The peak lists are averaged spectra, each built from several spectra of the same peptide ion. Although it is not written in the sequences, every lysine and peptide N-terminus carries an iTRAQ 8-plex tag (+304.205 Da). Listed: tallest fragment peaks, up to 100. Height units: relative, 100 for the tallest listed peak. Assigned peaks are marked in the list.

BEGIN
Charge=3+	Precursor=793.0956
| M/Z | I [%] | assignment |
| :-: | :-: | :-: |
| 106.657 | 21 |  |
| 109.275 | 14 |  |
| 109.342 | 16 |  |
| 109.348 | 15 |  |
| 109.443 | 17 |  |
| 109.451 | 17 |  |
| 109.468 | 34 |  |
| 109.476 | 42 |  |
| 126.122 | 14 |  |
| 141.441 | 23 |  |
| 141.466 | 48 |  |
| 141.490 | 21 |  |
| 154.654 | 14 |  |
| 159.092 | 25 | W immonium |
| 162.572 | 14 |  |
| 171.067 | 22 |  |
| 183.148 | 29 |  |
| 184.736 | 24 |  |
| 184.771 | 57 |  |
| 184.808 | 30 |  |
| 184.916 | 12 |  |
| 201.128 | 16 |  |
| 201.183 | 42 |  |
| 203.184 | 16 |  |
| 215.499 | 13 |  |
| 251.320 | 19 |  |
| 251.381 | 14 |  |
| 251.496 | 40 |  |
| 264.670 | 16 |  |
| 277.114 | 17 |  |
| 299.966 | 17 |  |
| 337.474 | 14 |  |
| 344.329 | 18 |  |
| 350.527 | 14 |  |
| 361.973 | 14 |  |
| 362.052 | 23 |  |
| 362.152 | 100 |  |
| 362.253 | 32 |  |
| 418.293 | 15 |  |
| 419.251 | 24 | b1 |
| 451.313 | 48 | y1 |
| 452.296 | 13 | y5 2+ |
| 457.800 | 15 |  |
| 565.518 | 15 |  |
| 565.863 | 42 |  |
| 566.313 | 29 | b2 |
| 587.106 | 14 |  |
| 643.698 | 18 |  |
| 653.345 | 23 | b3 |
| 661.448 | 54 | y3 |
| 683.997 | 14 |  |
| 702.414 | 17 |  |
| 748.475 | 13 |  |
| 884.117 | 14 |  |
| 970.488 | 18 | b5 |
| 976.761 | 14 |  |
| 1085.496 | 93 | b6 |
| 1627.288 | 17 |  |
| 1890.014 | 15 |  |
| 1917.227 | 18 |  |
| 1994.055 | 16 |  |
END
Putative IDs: {"NFSWMDIFEEIPIK": "99%"}
Modifications: only the fixed ones; Monoisotopic mass: 2376.2649 Da; Matched intensity: 22%; Bonds covered: 8 of 13; Organism: Arabidopsis thaliana; Order not fixed by the main ion series: W4-M5, I7-E9, E10-I11, P12-I13

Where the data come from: organism=Arabidopsis thaliana. Method used for fragmentation: HCD.